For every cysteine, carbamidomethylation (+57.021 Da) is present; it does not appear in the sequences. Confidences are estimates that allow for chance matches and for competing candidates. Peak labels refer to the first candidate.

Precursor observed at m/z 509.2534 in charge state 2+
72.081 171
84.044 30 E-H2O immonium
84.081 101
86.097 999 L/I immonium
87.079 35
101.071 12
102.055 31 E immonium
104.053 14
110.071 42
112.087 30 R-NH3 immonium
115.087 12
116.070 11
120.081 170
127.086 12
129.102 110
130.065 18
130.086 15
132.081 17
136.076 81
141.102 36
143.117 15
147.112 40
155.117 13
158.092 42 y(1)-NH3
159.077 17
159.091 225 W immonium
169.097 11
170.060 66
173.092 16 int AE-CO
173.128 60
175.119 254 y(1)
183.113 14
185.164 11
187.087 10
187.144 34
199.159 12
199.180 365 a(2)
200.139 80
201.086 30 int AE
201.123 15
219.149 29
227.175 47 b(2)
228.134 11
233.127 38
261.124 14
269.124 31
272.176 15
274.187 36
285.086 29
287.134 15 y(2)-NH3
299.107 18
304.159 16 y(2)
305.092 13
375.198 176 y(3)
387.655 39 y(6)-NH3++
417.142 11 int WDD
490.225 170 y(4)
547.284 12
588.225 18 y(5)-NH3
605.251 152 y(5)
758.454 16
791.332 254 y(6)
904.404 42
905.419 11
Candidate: LLWDDAER
Assignment confidence: 0.99
Other contenders: nothing close
Mods: none; Formula: C45H68N12O15; Calculated mass: 1016.4927 Da; Bond coverage: 6 of 7; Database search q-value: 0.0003; Observed mass: 1016.492 Da; Order not shown by the fragments: none

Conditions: Species of origin: Hyphomicrobium sp. MC8b. The sample: strain: MC8b; material: cells; medium: mineral minimal medium; time: exponential phase; genome: PRJEB40967. Proteins were digested with trypsin. The mass spectrometer used for acquisition was Q Exactive HF.